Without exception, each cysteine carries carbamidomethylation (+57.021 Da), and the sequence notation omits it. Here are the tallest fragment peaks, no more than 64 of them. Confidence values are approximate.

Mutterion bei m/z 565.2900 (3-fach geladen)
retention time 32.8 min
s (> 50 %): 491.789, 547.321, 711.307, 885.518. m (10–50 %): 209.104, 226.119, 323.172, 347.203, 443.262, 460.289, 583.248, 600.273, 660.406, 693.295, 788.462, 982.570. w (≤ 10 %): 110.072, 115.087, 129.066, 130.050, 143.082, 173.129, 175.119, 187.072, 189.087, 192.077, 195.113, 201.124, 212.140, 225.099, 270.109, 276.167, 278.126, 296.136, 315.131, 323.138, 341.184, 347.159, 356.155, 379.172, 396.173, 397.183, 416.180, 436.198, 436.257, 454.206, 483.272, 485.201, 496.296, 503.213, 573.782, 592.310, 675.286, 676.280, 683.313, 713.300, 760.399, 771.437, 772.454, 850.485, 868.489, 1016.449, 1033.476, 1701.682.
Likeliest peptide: AHSTGEQPPQLSLATR at M+1 (90%)
Monoisotopic mass: 1691.8591 Da
Explained intensity: 87%
Bond coverage: 14 of 15
Protein match: Phosphatidate phosphatase LPIN1 (LPIN1, Q14693)
Location: 578-593
Protein's organism: Homo sapiens
Precursor neutral mass: 1692.848 Da (M+1 peak)
Residues whose order the peaks leave open: A1-H2
Ions assigned:
110.072 → imm(H)
173.129 → int(LS-CO)
175.119 → y1
187.072 → int(GE)
189.087 → int(ST)
195.113 → int(PP)
201.124 → int(LS)
209.104 → b2
225.099 → int(HS)
226.119 → int(QP)
276.167 → y2
278.126 → b3-H2O
296.136 → b3
315.131 → int(GEQ)
323.172 → int(QPP)
347.203 → y3
356.155 → b7++
379.172 → b4-H2O
396.173 → b8-NH3++
397.183 → b4
416.180 → int(TGEQ)
436.198 → b5-H2O
436.257 → int(PPQL)
443.262 → y8++
454.206 → b5
460.289 → y4
483.272 → y9-NH3++
491.789 → y9++
547.321 → y5
573.782 → b11++
583.248 → b6
660.406 → y6
683.313 → a7
693.295 → b7-H2O
711.307 → b7
771.437 → y7-NH3
788.462 → y7
868.489 → y8-NH3
885.518 → y8
982.570 → y9
1016.449 → b10-NH3
1033.476 → b10

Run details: The biological source of the sample is Homo sapiens. Cleavage enzyme: trypsin. Fragmentation technique: HCD.